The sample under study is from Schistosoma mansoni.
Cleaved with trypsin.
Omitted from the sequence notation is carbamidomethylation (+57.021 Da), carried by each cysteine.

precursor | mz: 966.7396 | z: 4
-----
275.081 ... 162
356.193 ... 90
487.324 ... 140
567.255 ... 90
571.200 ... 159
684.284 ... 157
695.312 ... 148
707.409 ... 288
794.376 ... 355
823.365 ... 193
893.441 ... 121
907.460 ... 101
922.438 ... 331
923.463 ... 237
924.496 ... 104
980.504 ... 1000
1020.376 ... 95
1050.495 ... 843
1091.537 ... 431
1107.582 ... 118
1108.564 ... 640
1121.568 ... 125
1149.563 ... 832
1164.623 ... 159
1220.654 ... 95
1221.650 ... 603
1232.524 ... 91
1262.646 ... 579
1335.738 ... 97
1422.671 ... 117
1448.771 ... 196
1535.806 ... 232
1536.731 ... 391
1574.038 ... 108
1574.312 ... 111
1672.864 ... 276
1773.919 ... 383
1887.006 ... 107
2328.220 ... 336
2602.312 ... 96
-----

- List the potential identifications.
  * AGQVESNHVQVLCNPSASVITHSNLLQGSEGYNLIK, 99%

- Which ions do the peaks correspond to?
  487.32 y4, 707.41 y6, 980.50 y9, 1108.56 y10, 1221.65 y11, 1448.77 y13, 1535.81 y14, 1672.86 y15, 1773.92 y16, 1887.01 y17, 2328.22 y22, 1164.62 y22^2, 2602.31 y24, 356.19 b4, 823.37 b8, 922.44 b9, 1050.50 b10, 1149.56 b11, 1262.65 b12, 1422.67 b13, 1536.73 b14, 1091.54 y10-17, 1107.58 y21-17^2, 1121.57 a11, 275.08 int. CN

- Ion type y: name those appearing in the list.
  y4, y6, y9, y10, y11, y13, y14, y15, y16, y17, y22 and y24.

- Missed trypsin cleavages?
  It has none.